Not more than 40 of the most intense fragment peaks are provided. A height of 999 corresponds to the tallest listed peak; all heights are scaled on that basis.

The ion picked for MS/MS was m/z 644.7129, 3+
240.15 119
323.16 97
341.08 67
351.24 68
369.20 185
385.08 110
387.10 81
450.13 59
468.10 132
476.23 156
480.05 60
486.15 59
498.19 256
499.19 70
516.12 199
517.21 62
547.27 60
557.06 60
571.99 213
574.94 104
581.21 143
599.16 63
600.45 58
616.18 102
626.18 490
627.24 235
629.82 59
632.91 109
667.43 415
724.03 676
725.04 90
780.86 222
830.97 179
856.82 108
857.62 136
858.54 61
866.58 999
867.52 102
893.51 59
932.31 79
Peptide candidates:
#1 TVATIIGKPEAYVMVVLK [90%]
Molecular formula: C90H154N20O24S
Monoisotopic mass: 1931.1166 Da
Share of listed intensity explained: 44%
Order taken from the database: T1-V2, G7-K8, P9-L17
Fragment ions: 574.94 is y10²⁺ | 667.43 is y12²⁺ | 724.03 is y13²⁺ | 780.86 is y14²⁺ | 830.97 is y15²⁺ | 866.58 is y16²⁺ | 486.15 is b5 | 893.51 is b17²⁺ | 629.82 is y11-H2O²⁺ | 857.62 is y16-H2O²⁺

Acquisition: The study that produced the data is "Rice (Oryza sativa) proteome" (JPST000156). In terms of species, the sample is from Oryza sativa. Conditions of this sample: material: undifferentiated cultured cells; extract: tryptic digest. Proteolytic enzyme: trypsin. The peptides were measured on LTQ Orbitrap. Expect fragment mass errors of up to 0.5 m/z.